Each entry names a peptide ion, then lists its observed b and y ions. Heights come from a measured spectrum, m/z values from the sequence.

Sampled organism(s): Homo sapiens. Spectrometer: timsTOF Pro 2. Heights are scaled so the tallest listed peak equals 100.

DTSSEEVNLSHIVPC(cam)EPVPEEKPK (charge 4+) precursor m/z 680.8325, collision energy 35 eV
364.203 | 30 (y6^2);
372.261 | 10 (y3);
520.189 | 15 (b5);
630.346 | 9 (y5);
649.231 | 17 (b6);
655.326 | 20 (y11^2);
727.398 | 100 (y6);
748.300 | 27 (b7);
761.403 | 23 (y13^2);
826.467 | 12 (y7);
834.880 | 16 (b15^2);
899.402 | 14 (b16^2);
923.520 | 14 (y8);
975.427 | 5 (b9);
1036.546 | 9 (y18^2);
1101.067 | 11 (y19^2);
1199.517 | 7 (b11);
1408.714 | 10 (y12);
1411.670 | 13 (b13)

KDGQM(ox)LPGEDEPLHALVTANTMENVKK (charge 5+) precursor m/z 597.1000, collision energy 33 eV
288.626 | 60 (b5^2);
301.151 | 51 (b3);
374.276 | 39 (y3);
429.209 | 89 (b4);
517.769 | 81 (y9^2);
544.240 | 28 (b10^2);
568.292 | 51 (y10^2);
576.245 | 75 (b5);
689.329 | 100 (b6);
709.887 | 49 (y13^2);
748.402 | 68 (y6);
778.417 | 45 (y14^2);
834.959 | 32 (y15^2);
849.450 | 24 (y7);
883.485 | 55 (y16^2);
963.493 | 34 (y8);
974.478 | 25 (b18^2);
1034.530 | 39 (y9);
1098.552 | 32 (y20^2);
1135.578 | 27 (y10);
1418.767 | 18 (y13)

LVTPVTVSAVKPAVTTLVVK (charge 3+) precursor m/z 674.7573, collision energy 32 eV
213.160 | 46 (b2);
314.207 | 48 (b3);
464.297 | 56 (y9^2);
528.345 | 54 (y10^2);
611.376 | 52 (b6);
706.448 | 61 (y14^2);
732.445 | 8 (b15^2);
756.972 | 58 (y15^2);
830.535 | 41 (y8);
855.032 | 91 (y17^2);
868.514 | 39 (b9);
905.556 | 100 (y18^2);
927.587 | 57 (y9);
967.582 | 35 (b10);
1055.682 | 36 (y10);
1312.820 | 29 (y13)

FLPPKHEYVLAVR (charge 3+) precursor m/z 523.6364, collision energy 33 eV
274.187 | 65 (y2);
345.224 | 86 (y3);
458.309 | 57 (y4);
557.377 | 46 (y5);
557.822 | 100 (y9^2);
606.348 | 67 (y10^2);
654.875 | 76 (y11^2);
720.419 | 69 (b6);
720.440 | 55 (y6);
849.462 | 47 (b7);
849.483 | 54 (y7);
986.542 | 59 (y8);
1114.637 | 62 (y9);
1211.690 | 5 (y10)

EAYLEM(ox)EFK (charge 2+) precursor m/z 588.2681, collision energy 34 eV
294.181 | 33 (y2);
364.150 | 54 (b3);
423.224 | 70 (y3);
477.234 | 36 (b4);
570.259 | 58 (y4);
606.277 | 44 (b5);
699.302 | 100 (y5);
812.386 | 50 (y6);
975.449 | 88 (y7);
1046.486 | 49 (y8)

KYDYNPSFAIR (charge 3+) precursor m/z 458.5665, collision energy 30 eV
288.203 | 69 (y2);
345.700 | 74 (y6^2);
402.722 | 86 (y7^2);
506.309 | 100 (y4);
593.341 | 61 (y5);
684.299 | 59 (b5);
690.393 | 33 (y6)

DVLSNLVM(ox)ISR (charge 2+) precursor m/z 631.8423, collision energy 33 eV
328.187 | 100 (b3);
415.219 | 71 (b4);
621.339 | 65 (y5);
734.423 | 52 (y6);
741.414 | 42 (b7);
848.466 | 80 (y7);
935.498 | 49 (y8)

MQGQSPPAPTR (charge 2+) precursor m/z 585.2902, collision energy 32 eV
317.128 | 59 (b3);
444.257 | 30 (y4);
532.218 | 52 (b5);
541.309 | 45 (y5);
638.362 | 100 (y6);
725.394 | 26 (y7);
853.453 | 59 (y8);
910.474 | 44 (y9)

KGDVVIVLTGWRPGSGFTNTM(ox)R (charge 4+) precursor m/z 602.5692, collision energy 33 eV
356.224 | 73 (b7^2);
400.219 | 18 (b4);
423.202 | 31 (y3);
465.211 | 43 (y8^2);
499.287 | 66 (b5);
537.245 | 31 (y4);
542.248 | 69 (y10^2);
612.372 | 81 (b6);
638.293 | 24 (y5);
711.440 | 33 (b7);
713.338 | 40 (y12^2);
741.849 | 52 (y13^2);
792.373 | 40 (y14^2);
824.524 | 41 (b8);
848.915 | 100 (y15^2);
898.449 | 23 (y16^2);
925.572 | 21 (b9);
936.012 | 36 (b18^2)

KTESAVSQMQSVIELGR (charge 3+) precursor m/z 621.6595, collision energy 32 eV
345.224 | 38 (y3);
451.259 | 55 (y8^2);
474.267 | 41 (y4);
517.262 | 48 (b5);
545.763 | 69 (b10^2);
587.351 | 92 (y5);
589.280 | 80 (b11^2);
616.330 | 100 (b6);
673.858 | 50 (y12^2);
686.420 | 31 (y6);
703.362 | 62 (b7);
709.377 | 35 (y13^2);
773.452 | 80 (y7);
816.419 | 26 (b15^2);
831.421 | 84 (b8);
901.510 | 47 (y8);
962.461 | 36 (b9);
1032.551 | 36 (y9);
1090.520 | 19 (b10);
1177.552 | 71 (b11);
1276.620 | 37 (b12)

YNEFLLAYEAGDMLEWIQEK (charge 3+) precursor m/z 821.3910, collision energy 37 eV
259.153 | 45 (y4^2);
278.114 | 82 (b2);
404.214 | 34 (y3);
407.156 | 55 (b3);
473.256 | 52 (y7^2);
517.298 | 36 (y4);
554.225 | 43 (b4);
660.319 | 43 (y11^2);
667.309 | 35 (b5);
703.377 | 58 (y5);
724.840 | 26 (y12^2);
780.393 | 36 (b6);
806.372 | 34 (y13^2);
832.420 | 52 (y6);
851.430 | 100 (b7);
945.504 | 47 (y7);
1014.493 | 42 (b8);
1076.544 | 15 (y8);
1191.571 | 49 (y9);
1248.593 | 33 (y10);
1319.630 | 23 (y11);
1517.662 | 51 (b13)

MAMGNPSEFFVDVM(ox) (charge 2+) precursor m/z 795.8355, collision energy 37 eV
265.122 | 46 (y2);
334.125 | 62 (b3);
380.149 | 65 (y3);
391.147 | 66 (b4);
479.217 | 36 (y4);
505.190 | 85 (b5);
602.242 | 100 (b6);
626.285 | 13 (y5);
689.275 | 67 (b7);
773.354 | 55 (y6);
818.317 | 58 (b8);
965.386 | 44 (b9);
1086.481 | 13 (y9);
1112.454 | 40 (b10);
1211.522 | 62 (b11);
1425.618 | 51 (b13)